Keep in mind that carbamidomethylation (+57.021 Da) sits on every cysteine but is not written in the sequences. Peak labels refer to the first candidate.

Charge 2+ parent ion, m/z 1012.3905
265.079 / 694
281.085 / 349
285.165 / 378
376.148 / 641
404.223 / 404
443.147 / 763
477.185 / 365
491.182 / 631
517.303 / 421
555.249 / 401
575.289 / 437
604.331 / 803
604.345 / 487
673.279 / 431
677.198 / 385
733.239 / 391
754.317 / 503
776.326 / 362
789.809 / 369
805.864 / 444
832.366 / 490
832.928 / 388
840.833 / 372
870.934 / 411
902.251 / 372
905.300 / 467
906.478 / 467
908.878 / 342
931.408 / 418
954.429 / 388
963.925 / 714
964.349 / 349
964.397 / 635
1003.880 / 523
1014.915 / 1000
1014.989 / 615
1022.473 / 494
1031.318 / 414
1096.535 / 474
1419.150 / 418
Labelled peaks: b3 at 376.15 | y3 at 404.22 | b4 at 491.18 | y4 at 517.30 | y5 at 604.35 | y15-H3PO4(2+) at 832.37 | b7 at 902.25 | y8 at 906.48 | p-NH3(2+) at 1003.88
What it could be:
1) M(ox)DIDS(ph)EDTDSNTSLQTR - low, 60%
2) M(ox)DIDSEDT(ph)DSNTSLQTR - very low, 35%
Neutral mass: 2022.766 Da

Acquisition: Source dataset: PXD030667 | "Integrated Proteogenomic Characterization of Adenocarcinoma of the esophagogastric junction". Sample from Homo sapiens. Peptides were generated by digestion with trypsin. Data were collected on autoflex.